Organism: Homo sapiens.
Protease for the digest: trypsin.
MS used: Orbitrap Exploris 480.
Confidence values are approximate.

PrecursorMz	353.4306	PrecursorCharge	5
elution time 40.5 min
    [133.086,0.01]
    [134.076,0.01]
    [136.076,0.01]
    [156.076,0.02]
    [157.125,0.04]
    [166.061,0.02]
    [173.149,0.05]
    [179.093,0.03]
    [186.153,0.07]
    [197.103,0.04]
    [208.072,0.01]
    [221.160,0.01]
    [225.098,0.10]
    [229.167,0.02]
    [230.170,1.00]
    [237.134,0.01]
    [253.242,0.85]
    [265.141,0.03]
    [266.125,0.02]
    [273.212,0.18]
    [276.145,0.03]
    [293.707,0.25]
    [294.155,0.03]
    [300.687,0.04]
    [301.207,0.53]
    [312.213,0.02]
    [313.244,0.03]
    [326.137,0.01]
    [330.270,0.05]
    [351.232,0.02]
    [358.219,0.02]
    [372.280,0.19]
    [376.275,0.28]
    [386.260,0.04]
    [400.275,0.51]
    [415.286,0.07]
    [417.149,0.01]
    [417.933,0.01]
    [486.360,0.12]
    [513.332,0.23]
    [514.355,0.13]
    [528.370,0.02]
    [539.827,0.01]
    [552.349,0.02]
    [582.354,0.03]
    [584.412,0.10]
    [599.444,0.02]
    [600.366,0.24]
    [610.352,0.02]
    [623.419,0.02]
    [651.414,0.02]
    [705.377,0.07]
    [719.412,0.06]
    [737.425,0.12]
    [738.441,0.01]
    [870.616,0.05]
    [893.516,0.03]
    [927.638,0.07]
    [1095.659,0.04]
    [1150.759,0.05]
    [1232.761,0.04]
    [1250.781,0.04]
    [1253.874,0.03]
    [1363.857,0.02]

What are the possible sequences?
(+229.16)-AVLK(+229.16)GVHSHK(+229.16)
Match probability: 99%

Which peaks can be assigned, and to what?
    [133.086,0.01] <?>
    [134.076,0.01] <?>
    [136.076,0.01] <?>
    [156.076,0.02] <?>
    [157.125,0.04] <?>
    [166.061,0.02] <?>
    [173.149,0.05] <?>
    [179.093,0.03] <?>
    [186.153,0.07] <?>
    [197.103,0.04] <HS-CO internal>
    [208.072,0.01] <?>
    [221.160,0.01] <?>
    [225.098,0.10] <HS internal>
    [229.167,0.02] <?>
    [230.170,1.00] <whole tag>
    [237.134,0.01] <VH internal>
    [253.242,0.85] <?>
    [265.141,0.03] <?>
    [266.125,0.02] <?>
    [273.212,0.18] <a1>
    [276.145,0.03] <?>
    [293.707,0.25] <?>
    [294.155,0.03] <GVH internal>
    [300.687,0.04] <y3(2+)>
    [301.207,0.53] <b1>
    [312.213,0.02] <?>
    [313.244,0.03] <?>
    [326.137,0.01] <?>
    [330.270,0.05] <?>
    [351.232,0.02] <?>
    [358.219,0.02] <?>
    [372.280,0.19] <a2>
    [376.275,0.28] <y1>
    [386.260,0.04] <?>
    [400.275,0.51] <b2>
    [415.286,0.07] <K(+229.16)G internal>
    [417.149,0.01] <?>
    [417.933,0.01] <?>
    [486.360,0.12] <?>
    [513.332,0.23] <y2>
    [514.355,0.13] <K(+229.16)GV internal>
    [528.370,0.02] <LK(+229.16)G internal>
    [539.827,0.01] <?>
    [552.349,0.02] <?>
    [582.354,0.03] <y3-H2O>
    [584.412,0.10] <?>
    [599.444,0.02] <?>
    [600.366,0.24] <y3>
    [610.352,0.02] <?>
    [623.419,0.02] <?>
    [651.414,0.02] <K(+229.16)GVH internal>
    [705.377,0.07] <?>
    [719.412,0.06] <y4-H2O>
    [737.425,0.12] <y4>
    [738.441,0.01] <?>
    [870.616,0.05] <b4>
    [893.516,0.03] <y6>
    [927.638,0.07] <b5>
    [1095.659,0.04] <?>
    [1150.759,0.05] <?>
    [1232.761,0.04] <y7-H2O>
    [1250.781,0.04] <?>
    [1253.874,0.03] <?>
    [1363.857,0.02] <y8>

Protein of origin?
Large ribosomal subunit protein uL23 (RPL23A, P62750), residues 27 to 36.

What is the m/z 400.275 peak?
m/z 400.275, ion b2, the first 2 residues (AV), charge 1+.

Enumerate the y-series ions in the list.
y1, y2, y3, y4, y6 and y8.